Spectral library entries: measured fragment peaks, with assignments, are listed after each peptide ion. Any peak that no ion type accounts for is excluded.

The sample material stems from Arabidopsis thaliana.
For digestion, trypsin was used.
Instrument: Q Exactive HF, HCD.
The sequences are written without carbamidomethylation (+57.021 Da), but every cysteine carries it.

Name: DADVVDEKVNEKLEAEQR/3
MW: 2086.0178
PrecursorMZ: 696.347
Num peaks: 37
159.08 33 a2
175.12 9 y1
187.07 31 b2
187.11 11 int DV-28
215.10 9 int DV
240.13 6 int EK-18
244.09 3 int NE
258.14 2 int EK
284.09 5 b3-18
302.10 100 b3
303.18 18 y2
373.17 23 a4
401.17 30 b4
432.22 2 y3
472.24 6 a5
500.24 6 b5
503.26 15 y4
558.79 6 y9^2
595.98 8 y15^3
608.32 6 y10^2
632.30 19 y5
634.33 13 y16^3
658.01 3 y17^3
672.36 12 y11^2
690.34 5 p-18^3
728.38 6 b13^2
736.89 15 y12^2
745.39 22 y6
785.89 6 y13-17^2
794.40 46 y13^2
835.43 5 y14-17^2
843.94 68 y14^2
873.48 6 y7
893.47 15 y15^2
950.99 20 y16^2
1116.57 8 y9
1215.62 5 y10
Estimated confidence: confident, 99%

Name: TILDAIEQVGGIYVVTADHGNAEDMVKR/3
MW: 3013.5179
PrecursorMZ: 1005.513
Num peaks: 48
157.13 4 int AI-28
175.12 18 y1
185.13 3 int AI
187.14 79 a2
215.14 74 b2
229.12 4 int LD
258.11 3 int EQ
288.12 3 int TAD
300.16 32 int LDA
328.22 11 b3
342.20 3 int ILD
413.24 9 int ILDA
425.24 4 b4-18
429.20 3 int DAIE
443.25 22 b4
496.28 49 b5-18
514.29 37 b5
533.32 18 y4
599.37 4 a6
609.36 20 b6-18
627.37 15 b6
722.33 8 y13^2
738.40 8 b7-18
756.42 8 b7
866.47 3 b8-18
884.46 4 b8
902.93 3 y16^2
965.53 3 b9-18
983.54 4 b9
987.99 23 y18^2
1016.50 100 y19^2
1019.49 12 y9
1066.03 33 y20^2
1121.07 5 y21-18^2
1121.55 15 y21-17^2
1130.06 29 y21^2
1156.55 24 y10
1185.58 14 y22-18^2
1194.59 75 y22^2
1251.14 23 y23^2
1271.57 5 y11
1286.63 17 y24^2
1342.61 5 y12
1344.17 18 y25^2
1400.71 12 y26^2
1443.66 14 y13
1542.73 9 y14
1804.84 3 y16
Estimated confidence: confident, 99%